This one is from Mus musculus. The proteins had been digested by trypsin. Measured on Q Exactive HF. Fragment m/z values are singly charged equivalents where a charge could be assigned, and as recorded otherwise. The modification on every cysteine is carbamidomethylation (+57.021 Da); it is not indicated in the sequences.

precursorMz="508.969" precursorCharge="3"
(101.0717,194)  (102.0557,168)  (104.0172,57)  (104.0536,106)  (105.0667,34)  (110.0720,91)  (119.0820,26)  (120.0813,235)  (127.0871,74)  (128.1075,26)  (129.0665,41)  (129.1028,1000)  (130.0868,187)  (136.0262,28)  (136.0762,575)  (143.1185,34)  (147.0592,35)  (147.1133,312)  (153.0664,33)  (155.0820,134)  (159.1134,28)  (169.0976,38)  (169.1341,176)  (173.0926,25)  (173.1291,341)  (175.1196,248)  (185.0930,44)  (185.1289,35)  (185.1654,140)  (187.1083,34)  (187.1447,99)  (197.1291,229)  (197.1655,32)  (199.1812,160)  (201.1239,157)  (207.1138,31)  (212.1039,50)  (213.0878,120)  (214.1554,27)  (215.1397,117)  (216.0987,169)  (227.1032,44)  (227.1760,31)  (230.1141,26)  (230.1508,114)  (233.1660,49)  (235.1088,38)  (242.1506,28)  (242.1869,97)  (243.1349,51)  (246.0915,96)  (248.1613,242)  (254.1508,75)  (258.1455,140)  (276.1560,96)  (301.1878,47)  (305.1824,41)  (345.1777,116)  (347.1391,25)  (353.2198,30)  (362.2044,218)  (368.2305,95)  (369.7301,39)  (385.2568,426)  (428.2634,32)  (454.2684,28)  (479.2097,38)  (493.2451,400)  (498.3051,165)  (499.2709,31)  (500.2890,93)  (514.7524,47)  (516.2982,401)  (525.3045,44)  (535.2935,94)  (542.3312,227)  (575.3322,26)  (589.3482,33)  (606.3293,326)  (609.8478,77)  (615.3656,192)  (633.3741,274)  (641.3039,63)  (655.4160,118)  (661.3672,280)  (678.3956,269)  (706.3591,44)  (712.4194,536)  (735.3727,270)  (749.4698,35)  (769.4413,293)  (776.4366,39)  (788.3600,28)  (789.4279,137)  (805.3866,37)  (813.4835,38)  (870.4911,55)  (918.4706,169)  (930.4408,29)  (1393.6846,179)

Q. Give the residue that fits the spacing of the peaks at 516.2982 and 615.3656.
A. The spacing comes out at 99.0674. That corresponds to valine (V), residue mass 99.0684.

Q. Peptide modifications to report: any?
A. No, none.

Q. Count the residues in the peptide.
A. Number of residues: 14.

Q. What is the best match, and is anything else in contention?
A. KLATQLTGPVMPIR
How sure: almost certain
Next best: none found

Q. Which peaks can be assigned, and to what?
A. 101.0717 [imm. Q]; 104.0536 [imm. M]; 175.1196 [y1]; 242.1869 [b2]; 254.1508 [internal GPV]; 368.2305 [y3-NH3]; 369.7301 [b7-H2O²⁺]; 385.2568 [y3]; 499.2709 [y4-NH3]; 516.2982 [y4]; 525.3045 [b5-NH3]; 542.3312 [b5]; 615.3656 [y5]; 655.4160 [b6]; 712.4194 [y6]; 769.4413 [y7]; 813.4835 [b8]; 870.4911 [y8]

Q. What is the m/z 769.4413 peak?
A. m/z 769.4413 is assigned as y7, that is, the last 7 residues (GPVMPIR), charge 1+.

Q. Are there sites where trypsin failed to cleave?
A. The number of missed sites is 1: after K1.

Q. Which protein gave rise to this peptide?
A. Large ribosomal subunit protein eL13 (Rpl13, P47963), residues 145 to 158.